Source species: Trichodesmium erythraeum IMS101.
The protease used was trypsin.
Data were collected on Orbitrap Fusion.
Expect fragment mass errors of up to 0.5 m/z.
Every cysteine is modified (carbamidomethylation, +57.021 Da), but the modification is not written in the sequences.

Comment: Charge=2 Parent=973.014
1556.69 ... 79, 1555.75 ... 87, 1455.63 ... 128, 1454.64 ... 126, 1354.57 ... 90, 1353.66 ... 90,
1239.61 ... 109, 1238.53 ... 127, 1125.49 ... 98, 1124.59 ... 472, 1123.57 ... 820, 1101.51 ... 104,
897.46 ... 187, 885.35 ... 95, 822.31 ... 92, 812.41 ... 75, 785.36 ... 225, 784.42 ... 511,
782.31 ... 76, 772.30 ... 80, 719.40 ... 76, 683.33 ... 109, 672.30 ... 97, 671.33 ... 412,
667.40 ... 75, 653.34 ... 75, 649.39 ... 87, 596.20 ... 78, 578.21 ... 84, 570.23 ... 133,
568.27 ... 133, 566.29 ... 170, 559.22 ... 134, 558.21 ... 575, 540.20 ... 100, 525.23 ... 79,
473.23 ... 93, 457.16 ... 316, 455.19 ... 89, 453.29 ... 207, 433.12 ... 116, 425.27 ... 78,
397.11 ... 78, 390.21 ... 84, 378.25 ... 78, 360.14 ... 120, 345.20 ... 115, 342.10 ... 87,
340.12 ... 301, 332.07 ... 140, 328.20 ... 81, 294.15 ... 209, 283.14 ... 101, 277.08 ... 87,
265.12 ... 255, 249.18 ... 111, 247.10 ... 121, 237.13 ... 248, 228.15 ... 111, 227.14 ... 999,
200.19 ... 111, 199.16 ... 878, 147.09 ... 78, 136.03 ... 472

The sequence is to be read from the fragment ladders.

Precursor at m/z 973.014 and 2+, hence neutral mass 1944.013 Da.

y-ion ladder, read starting at the C-terminus, from H2O plus a proton (19.018):
y1 147.09: +128.07 = K/Q
y2 294.15: +147.06 = F
y3 457.16: +163.01 = Y
y4 558.21: +101.05 = T
y5 671.33: +113.12 = L/I
y6 784.42: +113.09 = L/I
y7 897.46: +113.04 = L/I
y9 1123.57: +226.11 = a mass that would fit E + P, or L/I + L/I
y10 1238.53: +114.96 = D
y11 1353.66: +115.13 = D
y12 1454.64: +100.98 = T
y13 1555.75: +101.11 = T
Difference between MH+ and the last y ion: 389.27 = a stretch that the mass alone does not identify

Take a proton (1.007) as the start and read the b series from the N-terminus:
b2 227.14: +226.13 = a mass that would fit E + P, or L/I + L/I
b3 390.21: +163.07 = Y
b ion 822.31: +432.10 = a stretch that the mass alone does not identify

Combined: [226.13]YTTDD[226.11]LLLTYF(K/Q). These steps give only the mass of each gap. I and L are not distinguished.

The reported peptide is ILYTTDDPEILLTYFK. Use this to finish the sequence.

226.13: IL, 226.168 by calculation
226.11: PE, 226.095 by calculation
Calculated mass 1944.013 Da; observed 1944.013 Da.

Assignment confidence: 0.99
Explained peaks:
Imm-Y: 136.03
y_1: 147.09
a_2: 199.16
b_2: 227.14
y_2-17: 277.08
y_2: 294.15
b_3: 390.21
y_3: 457.16
b_4-18: 473.23
y_4-18: 540.20
y_4: 558.21
y_4 isotope: 559.22
y_5-18: 653.34
y_5: 671.33
y_5 isotope: 672.30
y_6: 784.42
y_6 isotope: 785.36
b_7: 822.31
y_7: 897.46
y_9: 1123.57
y_9 isotope: 1124.59
y_10: 1238.53
y_10 isotope: 1239.61
y_11: 1353.66
y_11 isotope: 1354.57
y_12: 1454.64
y_12 isotope: 1455.63
y_13: 1555.75
y_13 isotope: 1556.69